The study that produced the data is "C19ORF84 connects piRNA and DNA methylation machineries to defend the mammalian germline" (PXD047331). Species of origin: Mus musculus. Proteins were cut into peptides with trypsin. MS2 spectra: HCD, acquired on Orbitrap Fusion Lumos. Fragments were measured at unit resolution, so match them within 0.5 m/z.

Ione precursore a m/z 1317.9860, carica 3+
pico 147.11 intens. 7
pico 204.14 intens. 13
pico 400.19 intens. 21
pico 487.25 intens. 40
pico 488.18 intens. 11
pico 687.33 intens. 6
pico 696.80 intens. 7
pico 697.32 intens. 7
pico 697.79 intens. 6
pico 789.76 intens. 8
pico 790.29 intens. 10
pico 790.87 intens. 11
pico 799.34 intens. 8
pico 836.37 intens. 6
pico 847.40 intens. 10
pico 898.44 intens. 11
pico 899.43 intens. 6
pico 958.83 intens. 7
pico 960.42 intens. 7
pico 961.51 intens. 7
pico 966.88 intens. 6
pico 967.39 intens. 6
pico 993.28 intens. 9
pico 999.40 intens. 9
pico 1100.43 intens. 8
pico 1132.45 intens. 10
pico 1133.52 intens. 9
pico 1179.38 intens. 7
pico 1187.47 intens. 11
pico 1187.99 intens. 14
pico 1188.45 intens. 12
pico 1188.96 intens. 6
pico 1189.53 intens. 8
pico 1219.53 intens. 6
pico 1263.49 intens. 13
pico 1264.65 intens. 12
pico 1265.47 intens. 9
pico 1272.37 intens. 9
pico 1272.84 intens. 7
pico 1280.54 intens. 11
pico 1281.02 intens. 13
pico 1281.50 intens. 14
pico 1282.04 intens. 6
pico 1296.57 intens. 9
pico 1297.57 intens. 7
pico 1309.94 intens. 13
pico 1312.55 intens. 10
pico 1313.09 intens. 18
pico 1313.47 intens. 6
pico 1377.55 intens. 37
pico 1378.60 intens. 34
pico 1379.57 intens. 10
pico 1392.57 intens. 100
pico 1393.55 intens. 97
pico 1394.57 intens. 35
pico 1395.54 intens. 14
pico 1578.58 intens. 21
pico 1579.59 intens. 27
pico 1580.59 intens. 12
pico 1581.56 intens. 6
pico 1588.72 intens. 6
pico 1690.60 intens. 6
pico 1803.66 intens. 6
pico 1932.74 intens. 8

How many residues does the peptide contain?
36 amino acid residues.

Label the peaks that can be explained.
mz,ion
1392.57,y13
1393.55,y13 isotope
487.25,y5
1377.55,b13
1378.60,b13 isotope
1578.58,y14
400.19,y4
1187.99,b22++
1263.49,b12
1281.02,b23++
204.14,y2
1264.65,b12 isotope
898.44,b9
488.18,y5 isotope
847.40,y8
790.29,y14++
1132.45,y11
999.40,b10
1133.52,y11 isotope
1100.43,b11
799.34,b8
960.42,y9
147.11,y1
696.80,y13++
1588.72,b15
899.43,b9 isotope
1803.66,y16-NH3
966.88,b18++
687.33,y7

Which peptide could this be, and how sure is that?
* VFSVGTHAVTTYNPNTLEVTNQWPYGDIC(cam)SISPVGK: 0.99

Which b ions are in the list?
b8, b9, b10, b11, b12, b13, b15, b18, b22 and b23.

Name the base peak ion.
The ion observed at m/z 1392.57 is y13. It represents the last 13 residues (PYGDICSISPVGK), charge 1+.